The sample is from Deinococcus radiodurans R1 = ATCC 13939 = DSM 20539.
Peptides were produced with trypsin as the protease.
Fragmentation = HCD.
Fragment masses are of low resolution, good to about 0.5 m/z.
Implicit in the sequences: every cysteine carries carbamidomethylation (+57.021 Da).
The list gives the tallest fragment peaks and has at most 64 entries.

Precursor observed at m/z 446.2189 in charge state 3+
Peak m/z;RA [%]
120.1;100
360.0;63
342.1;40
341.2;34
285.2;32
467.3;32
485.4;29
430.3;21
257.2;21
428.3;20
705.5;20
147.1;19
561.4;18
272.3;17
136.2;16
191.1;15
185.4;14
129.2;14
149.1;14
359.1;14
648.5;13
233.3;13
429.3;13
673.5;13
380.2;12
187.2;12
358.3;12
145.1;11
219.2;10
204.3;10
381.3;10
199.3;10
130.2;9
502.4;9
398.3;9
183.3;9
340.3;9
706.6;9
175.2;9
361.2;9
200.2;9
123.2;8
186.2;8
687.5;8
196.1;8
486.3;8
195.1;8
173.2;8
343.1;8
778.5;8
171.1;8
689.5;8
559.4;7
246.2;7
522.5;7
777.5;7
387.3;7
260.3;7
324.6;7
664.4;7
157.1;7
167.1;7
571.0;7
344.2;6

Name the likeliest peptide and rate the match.
  HFISFGSGYHGK (very strong)

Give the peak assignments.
{"120.1": "immonium F", "129.2": "y1-H2O", "136.2": "immonium Y", "147.1": "y1", "171.1": "y3²⁺", "187.2": "y2-NH3", "204.3": "y2", "257.2": "a2", "285.2": "b2", "341.2": "y3", "398.3": "b3", "467.3": "b4-H2O", "485.4": "b4", "561.4": "y5", "648.5": "y6", "689.5": "b6", "705.5": "y7", "706.6": "y7 M+1"}

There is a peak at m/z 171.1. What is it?
The ion y3²⁺ gives the peak at m/z 171.1; it corresponds to the last 3 residues (HGK), charge 2+.

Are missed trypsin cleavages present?
Missed sites: 0.

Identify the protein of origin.
Ornithine aminotransferase, putative (DR_1415, Q9RUH1), residues 181 to 192.

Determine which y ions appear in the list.
y1, y2, y3, y5, y6 and y7.